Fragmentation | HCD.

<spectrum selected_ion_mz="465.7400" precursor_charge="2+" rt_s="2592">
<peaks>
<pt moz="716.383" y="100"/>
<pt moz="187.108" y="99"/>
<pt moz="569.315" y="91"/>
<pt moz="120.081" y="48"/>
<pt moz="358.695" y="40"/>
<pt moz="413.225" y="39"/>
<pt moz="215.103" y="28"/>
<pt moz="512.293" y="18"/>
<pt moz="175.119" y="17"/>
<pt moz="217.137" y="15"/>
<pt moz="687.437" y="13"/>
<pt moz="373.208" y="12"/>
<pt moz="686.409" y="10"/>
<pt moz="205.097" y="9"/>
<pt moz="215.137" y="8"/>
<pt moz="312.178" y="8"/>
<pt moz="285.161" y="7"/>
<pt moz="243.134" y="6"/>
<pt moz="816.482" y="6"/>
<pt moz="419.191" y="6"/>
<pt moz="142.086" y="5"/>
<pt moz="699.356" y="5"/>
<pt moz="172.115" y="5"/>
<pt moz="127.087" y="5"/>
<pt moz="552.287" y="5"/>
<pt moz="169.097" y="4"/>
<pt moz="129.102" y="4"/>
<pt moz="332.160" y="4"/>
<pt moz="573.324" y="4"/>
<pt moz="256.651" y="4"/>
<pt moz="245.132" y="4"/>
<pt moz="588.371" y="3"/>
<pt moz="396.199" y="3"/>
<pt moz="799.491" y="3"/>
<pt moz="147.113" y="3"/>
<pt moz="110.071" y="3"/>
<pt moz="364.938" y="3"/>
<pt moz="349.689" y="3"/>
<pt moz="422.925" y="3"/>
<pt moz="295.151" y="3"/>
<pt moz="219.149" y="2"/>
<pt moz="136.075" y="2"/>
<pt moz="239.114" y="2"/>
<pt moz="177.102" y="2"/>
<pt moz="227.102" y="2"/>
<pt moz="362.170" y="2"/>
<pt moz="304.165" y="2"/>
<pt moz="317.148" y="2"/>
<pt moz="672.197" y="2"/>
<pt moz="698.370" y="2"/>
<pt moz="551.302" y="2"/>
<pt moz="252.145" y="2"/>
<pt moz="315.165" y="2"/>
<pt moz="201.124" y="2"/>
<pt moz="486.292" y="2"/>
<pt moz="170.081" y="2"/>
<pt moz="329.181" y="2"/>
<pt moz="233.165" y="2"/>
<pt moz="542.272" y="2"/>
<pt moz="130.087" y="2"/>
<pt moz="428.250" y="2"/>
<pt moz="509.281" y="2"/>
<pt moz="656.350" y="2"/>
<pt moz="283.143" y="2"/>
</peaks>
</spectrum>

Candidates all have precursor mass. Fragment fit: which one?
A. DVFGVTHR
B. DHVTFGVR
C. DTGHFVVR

Best fit: A

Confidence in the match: high
Peak identities: 110.071 is immonium H | 120.081 is immonium F | 175.119 is y1 | 177.102 is int(FG-CO) | 187.108 is a2 | 201.124 is int(VT) | 205.097 is int(FG) | 215.103 is b2 | 239.114 is int(TH) | 256.651 is y4^2 | 285.161 is y5^2 | 295.151 is y2-NH3 | 304.165 is int(VFG) | 312.178 is y2 | 349.689 is y6-H2O^2 | 358.695 is y6^2 | 362.170 is b3 | 396.199 is y3-NH3 | 413.225 is y3 | 419.191 is b4 | 512.293 is y4 | 551.302 is y5-H2O | 552.287 is y5-NH3 | 569.315 is y5 | 698.370 is y6-H2O | 699.356 is y6-NH3 | 716.383 is y6